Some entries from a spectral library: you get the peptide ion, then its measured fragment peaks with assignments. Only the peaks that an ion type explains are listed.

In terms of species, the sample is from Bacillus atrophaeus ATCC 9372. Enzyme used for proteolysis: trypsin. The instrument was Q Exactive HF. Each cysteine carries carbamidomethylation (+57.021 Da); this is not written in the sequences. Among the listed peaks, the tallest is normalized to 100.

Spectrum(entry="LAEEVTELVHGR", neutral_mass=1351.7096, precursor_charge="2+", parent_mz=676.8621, productMz=[102.055,110.071,157.133,175.119,185.128,201.087,231.095,232.140,241.079,259.092,314.171,330.129,330.166,369.198,406.221,415.214,443.209,455.752,468.267,520.274,542.276,575.793,576.286,581.351,584.803,620.320,710.394,772.357,811.441,910.510,1039.542,1168.592], rel=[5,3,25,8,43,10,6,22,6,18,17,14,3,35,5,5,17,5,27,4,6,10,6,27,13,10,28,4,100,42,34,21], annotation=["E immonium","H immonium","a2+","y1+","b2+","AE internal","TE internal","y2+","EE-H2O internal","EE internal","b3+","AEE internal","EVT internal","y3+","y7++","a4+","b4+","y8++","y4+","y9++","b5+","y10-H2O++","y10-NH3++","y5+","y10++","y11++","y6+","b7+","y7+","y8+","y9+","y10+"])
Posterior probability: 0.99

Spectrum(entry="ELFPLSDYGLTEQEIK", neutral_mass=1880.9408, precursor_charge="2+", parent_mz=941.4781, productMz=[130.086,136.076,147.112,183.149,211.143,215.138,217.134,225.123,243.133,245.127,258.108,260.197,280.166,298.175,358.212,371.229,372.192,389.239,390.200,413.202,469.244,517.297,576.267,646.338,737.873,738.376,746.879,747.383,820.414,860.479,917.492,1080.555,1195.586,1264.611,1282.615,1395.697,1492.751,1639.829], rel=[7,9,15,64,34,73,11,16,90,16,5,17,5,20,5,7,7,7,8,38,5,14,9,16,12,12,72,92,30,14,59,52,36,6,98,32,100,5], annotation=["y1-NH3+","Y immonium","y1+","PL-CO internal","PL internal","a2+","FP-CO internal","b2-H2O+","b2+","FP internal","EQ internal","y2+","PLS-H2O internal","PLS internal","LFP internal","y3-H2O+","b3-H2O+","y3+","b3+","PLSD internal","b4-H2O+","y4+","PLSDY internal","y5+","y13-H2O++","y13-H2O++ isotope","y13++","y6+","y14++","y7+","y8+","y9+","y10+","y11-H2O+","y11+","y12+","y13+","y14+"])
Posterior probability: 0.99